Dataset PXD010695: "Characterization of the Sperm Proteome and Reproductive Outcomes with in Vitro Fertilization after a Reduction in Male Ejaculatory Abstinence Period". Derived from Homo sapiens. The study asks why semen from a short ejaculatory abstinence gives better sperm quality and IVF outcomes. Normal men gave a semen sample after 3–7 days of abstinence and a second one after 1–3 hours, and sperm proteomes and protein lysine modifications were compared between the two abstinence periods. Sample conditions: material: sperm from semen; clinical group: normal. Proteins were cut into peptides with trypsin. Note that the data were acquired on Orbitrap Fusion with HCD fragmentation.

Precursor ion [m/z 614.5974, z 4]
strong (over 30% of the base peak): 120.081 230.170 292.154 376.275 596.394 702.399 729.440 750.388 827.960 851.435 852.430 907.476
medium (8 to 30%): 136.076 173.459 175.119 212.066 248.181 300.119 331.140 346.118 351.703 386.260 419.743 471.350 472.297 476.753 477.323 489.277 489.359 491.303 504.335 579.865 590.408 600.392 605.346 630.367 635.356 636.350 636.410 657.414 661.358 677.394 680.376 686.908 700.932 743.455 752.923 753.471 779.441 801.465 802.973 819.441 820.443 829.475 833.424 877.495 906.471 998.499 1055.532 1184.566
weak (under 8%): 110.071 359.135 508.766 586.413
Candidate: (+229.16)-IEYDTFGELK(+229.16)VPNDK(+229.16)
How sure: confident, 99%
PTMs: a TMT 6/10/11-plex tag on the N-terminus, a TMT 6/10/11-plex tag on K10 and a TMT 6/10/11-plex tag on K15 | Bonds covered: 13 of 14 | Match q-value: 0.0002 | Source protein: Fumarate hydratase, mitochondrial (FH, P07954) | Organism: Homo sapiens | Measured neutral mass: 2454.360 Da
Identified fragments: immonium F 120.081, immonium Y 136.076, intact tag 230.170, y4^2 351.703, y1 376.275, int(LK(+229.16)) 471.350, b2 472.297, y2 491.303, y6^2 579.865, int(ELK(+229.16)) 600.392, y3 605.346, b3 635.356, y7^2 636.410, int(GELK(+229.16)) 657.414, y8^2 700.932, y4 702.399, y9^2 729.440, b4 750.388, y5 801.465, y10^2 802.973, b10-NH3^2 819.441, b10^2 827.960, b5-H2O 833.424, b5 851.435, b11^2 877.495, b6 998.499, b7 1055.532, b8 1184.566